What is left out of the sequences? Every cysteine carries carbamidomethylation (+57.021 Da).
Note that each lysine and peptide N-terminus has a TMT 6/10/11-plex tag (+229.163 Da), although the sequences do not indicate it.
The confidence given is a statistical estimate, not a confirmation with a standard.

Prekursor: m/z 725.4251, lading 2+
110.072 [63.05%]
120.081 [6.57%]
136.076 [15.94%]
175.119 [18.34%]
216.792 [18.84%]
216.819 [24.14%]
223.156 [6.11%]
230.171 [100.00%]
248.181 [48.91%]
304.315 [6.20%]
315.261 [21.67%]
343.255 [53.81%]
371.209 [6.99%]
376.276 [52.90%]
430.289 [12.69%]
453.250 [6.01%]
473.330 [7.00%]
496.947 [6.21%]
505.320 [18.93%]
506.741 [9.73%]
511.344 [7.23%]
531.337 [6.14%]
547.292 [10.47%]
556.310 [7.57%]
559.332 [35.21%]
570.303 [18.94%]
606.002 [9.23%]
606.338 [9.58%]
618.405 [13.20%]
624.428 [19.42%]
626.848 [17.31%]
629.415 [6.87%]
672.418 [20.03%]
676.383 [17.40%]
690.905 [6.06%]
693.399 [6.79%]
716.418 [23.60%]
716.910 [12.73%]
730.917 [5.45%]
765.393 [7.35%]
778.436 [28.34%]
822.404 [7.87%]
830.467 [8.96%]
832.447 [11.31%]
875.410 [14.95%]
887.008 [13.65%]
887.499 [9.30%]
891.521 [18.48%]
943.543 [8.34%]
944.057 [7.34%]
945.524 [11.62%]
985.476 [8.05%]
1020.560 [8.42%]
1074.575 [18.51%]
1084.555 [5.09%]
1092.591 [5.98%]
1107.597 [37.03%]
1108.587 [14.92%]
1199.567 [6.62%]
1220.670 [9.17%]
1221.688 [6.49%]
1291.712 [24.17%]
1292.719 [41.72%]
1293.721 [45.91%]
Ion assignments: 376.276: y(1) | 505.320: y(2) | 618.405: y(3) | 778.436: y(4) | 891.521: y(5) | 1020.560: y(6) | 1107.597: y(7) | 343.255: b(1) | 430.289: b(2) | 559.332: b(3) | 672.418: b(4) | 832.447: b(5) | 945.524: b(6) | 1074.575: b(7) | 315.261: a(1) | 531.337: a(3) | 716.418: p-H2O 2+ | 716.910: p-NH3 2+ | 230.171: whole tag
Top candidate: LSEICIEK, 0.99
Chemical formula: C58[13C]8H114N12[15N]2O19S
Theoretical neutral mass: 1448.8314 Da
Precursor error: +2.9 ppm
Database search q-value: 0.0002
Protein: E3 ubiquitin-protein ligase listerin (Ltn1, F1M9Q3)
Location: 525-532
Organism: Rattus norvegicus
Measured neutral mass: 1448.836 Da

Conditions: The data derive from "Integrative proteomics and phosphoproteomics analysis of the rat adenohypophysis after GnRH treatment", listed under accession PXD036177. The sample was obtained from Rattus norvegicus. Recorded for this sample: material: adenohypophysis; multiplexed conditions: negative control and GnRH (gonadorelin) treated. Digest: trypsin. Tandem mass spectra were obtained on Q Exactive HF by means of HCD fragmentation.